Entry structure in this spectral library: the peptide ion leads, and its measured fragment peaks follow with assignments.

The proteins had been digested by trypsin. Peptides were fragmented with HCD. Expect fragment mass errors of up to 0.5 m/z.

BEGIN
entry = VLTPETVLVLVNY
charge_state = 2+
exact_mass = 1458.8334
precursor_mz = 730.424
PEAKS
1. 136.08 4089 imm. Y
2. 165.08 1379
3. 173.07 1219
4. 178.07 1295
5. 182.10 3477 y1+
6. 185.21 9824 a2+
7. 197.01 1099
8. 199.18 1174
9. 210.10 1664
10. 213.17 10000 b2+
11. 214.14 2317
12. 215.20 1149
13. 216.09 2627
14. 227.10 2004
15. 237.09 2856
16. 250.17 1592
17. 260.14 1024
18. 261.10 1489
19. 262.10 5430
20. 263.09 1009
21. 278.11 1093
22. 279.14 5645
23. 296.17 7002 y2+
24. 297.14 1460
25. 310.09 1058
26. 310.41 1221
27. 312.29 1686
28. 314.33 1925 b3+
29. 328.19 4600
30. 332.15 1316
31. 395.24 1705 y3+
32. 399.33 1174
33. 409.23 3201
34. 411.34 1344 b4+
35. 413.31 1171
36. 425.31 2267
37. 427.29 5835
38. 428.22 1265
39. 429.29 1116
40. 494.45 1013
41. 512.37 1327 a5+
42. 526.36 1082
43. 528.37 1438
44. 540.42 5132 b5+
45. 621.39 1959
46. 623.45 1420 b6-H2O+
47. 639.54 4199
48. 640.26 1038
49. 641.47 2258 b6+
50. 659.05 2435
51. 659.94 1724
52. 722.54 3367
53. 723.45 1877
54. 736.51 1200
55. 738.54 1126
56. 740.58 5420 b7+
57. 752.61 2793
58. 754.60 1149
59. 817.67 1058
60. 835.59 4612 b8-H2O+
61. 836.65 1832 b8-H2O+ isotope
62. 853.72 5967 b8+
63. 854.67 2197 b8+ isotope
64. 934.68 1925 b9-H2O+
END
ID confidence: 99%